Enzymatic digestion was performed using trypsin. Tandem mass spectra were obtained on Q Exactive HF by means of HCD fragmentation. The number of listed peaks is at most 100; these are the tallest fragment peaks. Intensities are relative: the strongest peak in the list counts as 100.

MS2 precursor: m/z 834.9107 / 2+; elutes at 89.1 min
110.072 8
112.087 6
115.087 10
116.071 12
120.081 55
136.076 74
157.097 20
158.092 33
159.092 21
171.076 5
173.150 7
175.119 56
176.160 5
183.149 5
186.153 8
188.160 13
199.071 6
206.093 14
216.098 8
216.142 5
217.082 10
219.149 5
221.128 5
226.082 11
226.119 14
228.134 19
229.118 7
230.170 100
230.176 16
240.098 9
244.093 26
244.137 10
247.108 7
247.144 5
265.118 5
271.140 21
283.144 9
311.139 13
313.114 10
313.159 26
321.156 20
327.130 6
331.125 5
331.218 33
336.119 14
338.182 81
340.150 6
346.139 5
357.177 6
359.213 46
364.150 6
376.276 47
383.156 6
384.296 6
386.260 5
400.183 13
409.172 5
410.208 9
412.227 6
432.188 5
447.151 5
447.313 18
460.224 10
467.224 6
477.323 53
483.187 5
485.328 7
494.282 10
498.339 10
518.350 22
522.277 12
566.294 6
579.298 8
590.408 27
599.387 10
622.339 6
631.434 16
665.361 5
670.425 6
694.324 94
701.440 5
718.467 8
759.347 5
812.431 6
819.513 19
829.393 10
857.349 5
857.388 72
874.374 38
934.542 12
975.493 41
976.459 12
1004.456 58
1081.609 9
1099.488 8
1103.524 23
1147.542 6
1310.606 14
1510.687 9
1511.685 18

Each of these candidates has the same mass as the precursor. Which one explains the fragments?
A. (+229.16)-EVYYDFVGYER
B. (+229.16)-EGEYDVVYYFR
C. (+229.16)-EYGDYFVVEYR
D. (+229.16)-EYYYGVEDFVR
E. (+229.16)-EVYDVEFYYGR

(C)

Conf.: 0.99
Matched peaks:
  175.119 y1
  338.182 y2
  467.224 y3
  566.294 y4
  665.361 y5
  812.431 y6
  975.493 y7
  1147.542 y9
  1310.606 y10
  359.213 b1
  522.277 b2
  579.298 b3
  694.324 b4
  857.388 b5
  1004.456 b6
  1103.524 b7
  158.092 y1-NH3
  321.156 y2-NH3
  331.218 a1
  494.282 a2
  829.393 a5
  976.459 a6
  219.149 int(FV-CO)
  229.118 int(VE)
  247.144 int(FV)
  283.144 int(YF-CO)
  311.139 int(YF)
  336.119 int(YGD)
  410.208 int(YFV)
  483.187 int(GDYF)
  112.087 immonium R-NH3
  120.081 immonium F
  136.076 immonium Y
  230.170 intact tag